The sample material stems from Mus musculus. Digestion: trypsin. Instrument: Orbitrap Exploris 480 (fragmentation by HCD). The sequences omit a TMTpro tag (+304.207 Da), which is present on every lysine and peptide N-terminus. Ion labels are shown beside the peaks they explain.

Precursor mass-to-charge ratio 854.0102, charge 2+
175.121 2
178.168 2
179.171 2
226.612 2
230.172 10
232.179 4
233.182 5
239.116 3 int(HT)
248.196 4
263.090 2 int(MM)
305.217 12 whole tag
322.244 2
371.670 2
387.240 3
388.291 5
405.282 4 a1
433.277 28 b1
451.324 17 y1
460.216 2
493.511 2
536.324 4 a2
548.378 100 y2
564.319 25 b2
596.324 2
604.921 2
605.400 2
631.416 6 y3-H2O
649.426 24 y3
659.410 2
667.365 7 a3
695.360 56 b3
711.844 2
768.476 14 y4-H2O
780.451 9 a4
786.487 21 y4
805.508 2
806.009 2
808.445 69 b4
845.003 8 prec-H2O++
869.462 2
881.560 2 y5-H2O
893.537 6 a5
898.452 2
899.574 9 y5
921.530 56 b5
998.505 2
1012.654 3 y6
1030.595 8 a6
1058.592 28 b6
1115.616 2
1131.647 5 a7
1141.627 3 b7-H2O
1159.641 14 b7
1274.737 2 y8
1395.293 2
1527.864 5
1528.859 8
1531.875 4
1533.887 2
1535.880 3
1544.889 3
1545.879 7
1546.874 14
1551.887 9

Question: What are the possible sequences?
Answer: QMMLIHTPK, 0.99

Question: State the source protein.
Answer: ATP synthase F(0) complex subunit a (Mtatp6, P00848), residues 56 to 64 (shared; other genes: 4).

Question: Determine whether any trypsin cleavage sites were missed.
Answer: Missed cleavages: none.